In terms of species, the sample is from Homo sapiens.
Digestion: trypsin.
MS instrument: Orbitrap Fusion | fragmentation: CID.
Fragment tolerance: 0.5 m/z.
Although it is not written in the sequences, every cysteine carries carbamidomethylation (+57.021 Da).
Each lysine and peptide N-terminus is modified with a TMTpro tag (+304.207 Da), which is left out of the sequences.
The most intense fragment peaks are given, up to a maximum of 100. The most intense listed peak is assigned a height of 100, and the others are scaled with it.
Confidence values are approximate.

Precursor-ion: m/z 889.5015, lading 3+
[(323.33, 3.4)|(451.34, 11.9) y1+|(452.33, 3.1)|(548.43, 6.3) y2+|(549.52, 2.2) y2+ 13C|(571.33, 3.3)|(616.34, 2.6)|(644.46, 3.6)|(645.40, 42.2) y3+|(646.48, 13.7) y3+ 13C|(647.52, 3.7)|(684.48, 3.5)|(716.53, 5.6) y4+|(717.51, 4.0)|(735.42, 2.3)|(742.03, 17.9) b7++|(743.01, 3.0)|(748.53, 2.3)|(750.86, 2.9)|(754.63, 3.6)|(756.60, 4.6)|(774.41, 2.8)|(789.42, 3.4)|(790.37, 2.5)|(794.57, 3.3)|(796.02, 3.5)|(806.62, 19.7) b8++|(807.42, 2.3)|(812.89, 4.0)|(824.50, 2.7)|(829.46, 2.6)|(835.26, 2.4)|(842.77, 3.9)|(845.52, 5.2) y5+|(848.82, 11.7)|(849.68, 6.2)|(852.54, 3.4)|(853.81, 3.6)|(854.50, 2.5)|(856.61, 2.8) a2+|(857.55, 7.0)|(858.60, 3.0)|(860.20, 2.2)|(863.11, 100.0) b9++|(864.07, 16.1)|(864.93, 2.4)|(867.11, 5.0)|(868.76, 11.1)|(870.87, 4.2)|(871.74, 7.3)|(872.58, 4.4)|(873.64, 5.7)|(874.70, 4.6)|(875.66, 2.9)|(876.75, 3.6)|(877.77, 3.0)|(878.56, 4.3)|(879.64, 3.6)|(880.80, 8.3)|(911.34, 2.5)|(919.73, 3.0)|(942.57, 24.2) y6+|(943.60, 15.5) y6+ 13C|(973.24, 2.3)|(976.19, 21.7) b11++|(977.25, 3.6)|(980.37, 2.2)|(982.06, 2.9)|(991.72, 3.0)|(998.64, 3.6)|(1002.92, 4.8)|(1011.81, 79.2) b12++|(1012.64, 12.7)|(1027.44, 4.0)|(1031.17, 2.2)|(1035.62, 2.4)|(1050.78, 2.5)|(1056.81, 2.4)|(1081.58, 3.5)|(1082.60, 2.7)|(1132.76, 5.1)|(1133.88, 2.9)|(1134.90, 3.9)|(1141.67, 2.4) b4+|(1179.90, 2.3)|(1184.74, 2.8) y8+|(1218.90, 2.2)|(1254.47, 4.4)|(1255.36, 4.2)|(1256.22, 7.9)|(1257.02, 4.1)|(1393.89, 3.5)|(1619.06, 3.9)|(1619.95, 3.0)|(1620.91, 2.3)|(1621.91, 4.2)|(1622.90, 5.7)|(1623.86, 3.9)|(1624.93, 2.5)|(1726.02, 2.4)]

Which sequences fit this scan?
FKQEPEDELPEAPPK (confidence 0.99)

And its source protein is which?
Lysine-specific demethylase 2B (KDM2B, Q8NHM5), residues 889 to 903.